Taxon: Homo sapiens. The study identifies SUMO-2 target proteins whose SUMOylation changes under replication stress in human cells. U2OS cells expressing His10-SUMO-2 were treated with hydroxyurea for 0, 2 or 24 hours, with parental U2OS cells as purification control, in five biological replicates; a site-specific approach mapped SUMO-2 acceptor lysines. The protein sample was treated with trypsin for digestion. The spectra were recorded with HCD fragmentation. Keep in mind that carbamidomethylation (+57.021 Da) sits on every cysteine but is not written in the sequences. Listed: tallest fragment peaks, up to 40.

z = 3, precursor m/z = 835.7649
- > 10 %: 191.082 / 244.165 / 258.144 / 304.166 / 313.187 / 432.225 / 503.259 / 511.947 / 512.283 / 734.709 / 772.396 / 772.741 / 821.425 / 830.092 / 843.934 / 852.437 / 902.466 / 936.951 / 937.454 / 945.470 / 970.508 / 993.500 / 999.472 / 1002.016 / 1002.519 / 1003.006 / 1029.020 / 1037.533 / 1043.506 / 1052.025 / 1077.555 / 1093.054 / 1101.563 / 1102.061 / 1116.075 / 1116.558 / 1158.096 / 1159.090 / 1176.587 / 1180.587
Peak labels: y15++ (852.437), y17++ (945.470), y18++ (1002.016), y19++ (1037.533), y20++ (1101.563), y20+++ (734.709), y21++ (1158.096), b1 (191.082), b2 (304.166), b3 (432.225), b4 (503.259), b16++ (902.466), y2-NH3 (258.144), y15-NH3++ (843.934), y17-NH3++ (936.951), y18-NH3++ (993.500), y19-NH3++ (1029.020), y20-NH3++ (1093.054), precursor-NH3+++ (830.092), LQA internal (313.187), y17-NH3++ iso1 (937.454), y18++ iso1 (1002.519), y20++ iso1 (1102.061)
Best hit: [+43.0058]-FLQALADGSSRLRESEGLQEQK
Est. probability: 90%
Calculated monoisotopic mass: 2504.2619 Da
Intensity explained: 63%
Bonds covered: 7 of 21
From protein: Testis-expressed protein 10 (TEX10, Q9NXF1)
Organism: Homo sapiens
Measured neutral mass: 2504.273 Da
Residues the ladder does not order: A6-D7, G8-E16, G17-K22